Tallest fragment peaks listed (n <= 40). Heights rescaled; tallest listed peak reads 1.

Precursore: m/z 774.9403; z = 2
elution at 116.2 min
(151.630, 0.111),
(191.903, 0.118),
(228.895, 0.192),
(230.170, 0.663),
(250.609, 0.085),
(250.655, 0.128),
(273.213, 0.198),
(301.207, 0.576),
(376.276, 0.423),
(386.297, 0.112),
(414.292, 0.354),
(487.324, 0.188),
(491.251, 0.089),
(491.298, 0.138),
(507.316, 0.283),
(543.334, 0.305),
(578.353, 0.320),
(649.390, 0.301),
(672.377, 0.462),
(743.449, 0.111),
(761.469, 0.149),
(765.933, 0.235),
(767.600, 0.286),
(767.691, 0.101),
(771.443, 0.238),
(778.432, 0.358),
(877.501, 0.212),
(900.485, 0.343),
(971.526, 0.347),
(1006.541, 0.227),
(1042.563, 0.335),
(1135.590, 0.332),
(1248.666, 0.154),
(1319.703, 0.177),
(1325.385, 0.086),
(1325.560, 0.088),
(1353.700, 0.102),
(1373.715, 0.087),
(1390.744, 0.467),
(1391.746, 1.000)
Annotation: 376.276 -> y1, 507.316 -> y2, 578.353 -> y3, 649.390 -> y4, 778.432 -> y5, 877.501 -> y6, 1006.541 -> y7, 1135.590 -> y8, 1248.666 -> y9, 301.207 -> b1, 414.292 -> b2, 543.334 -> b3, 672.377 -> b4, 771.443 -> b5, 900.485 -> b6, 971.526 -> b7, 1042.563 -> b8, 273.213 -> a1, 386.297 -> a2, 743.449 -> a5, 765.933 -> parent-H2O 2+, 230.170 -> cleaved tag
Sequence: [+229.1629]-AIEEVEAAMK[+229.1629]
Confidence: high
Mods: a TMT 6/10/11-plex tag on the N-terminus and a TMT 6/10/11-plex tag on K10
Elemental formula: C62[13C]8H119N13[15N]2O21S
Monoisotopic mass: 1547.8635 Da
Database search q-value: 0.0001
Source protein: Translation initiation factor IF-2 (infB, A0AAP7FWB1)
Species: Lacticaseibacillus rhamnosus
Precursor neutral mass: 1547.866 Da

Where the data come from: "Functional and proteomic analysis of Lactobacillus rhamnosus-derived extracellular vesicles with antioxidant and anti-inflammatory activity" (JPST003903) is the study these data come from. The sample is from Lacticaseibacillus rhamnosus. Recorded for this sample: strain: BS-Pro-8 (KCTC 15876BP); material: bacterial vesicles (extracellular vesicles and cell-derived vesicles, pooled); method: TMT 6-plex, nano-LC C18, Orbitrap Exploris 480; tmt channels: extracellular vesicles and cell-derived vesicles. Digest: trypsin. Fragmentation used: HCD.